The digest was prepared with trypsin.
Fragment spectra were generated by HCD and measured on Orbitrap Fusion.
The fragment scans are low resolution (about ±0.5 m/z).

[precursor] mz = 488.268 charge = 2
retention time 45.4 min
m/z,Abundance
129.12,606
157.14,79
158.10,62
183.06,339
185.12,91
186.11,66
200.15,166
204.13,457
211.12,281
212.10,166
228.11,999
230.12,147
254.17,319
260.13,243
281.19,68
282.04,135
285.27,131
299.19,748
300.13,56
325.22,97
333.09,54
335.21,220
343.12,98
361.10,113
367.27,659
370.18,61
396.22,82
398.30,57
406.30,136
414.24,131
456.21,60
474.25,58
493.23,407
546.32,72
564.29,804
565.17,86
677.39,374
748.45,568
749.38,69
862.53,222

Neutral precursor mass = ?
In daltons, 974.521, from (m/z − 1.00728) × 2.

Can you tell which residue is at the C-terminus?
Glycine (G).

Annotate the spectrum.
- 204.13: y(2)
- 335.21: y(3)
- 406.30: y(4)
- 493.23: y(5)
- 564.29: y(6)
- 677.39: y(7)
- 748.45: y(8)
- 862.53: y(9)
- 228.11: b(2)
- 299.19: b(3)
- 546.32: y(6)-H2O
- 211.12: b(2)-NH3
- 281.19: b(3)-H2O
- 282.04: b(3)-NH3
- 200.15: a(2)
- 565.17: y(6) 13C
- 749.38: y(8) 13C

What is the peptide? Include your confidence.
LNALASAMKG
Estimated probability: 0.99

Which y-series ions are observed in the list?
y2, y3, y4, y5, y6, y7, y8 and y9.

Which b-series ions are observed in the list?
b2 and b3.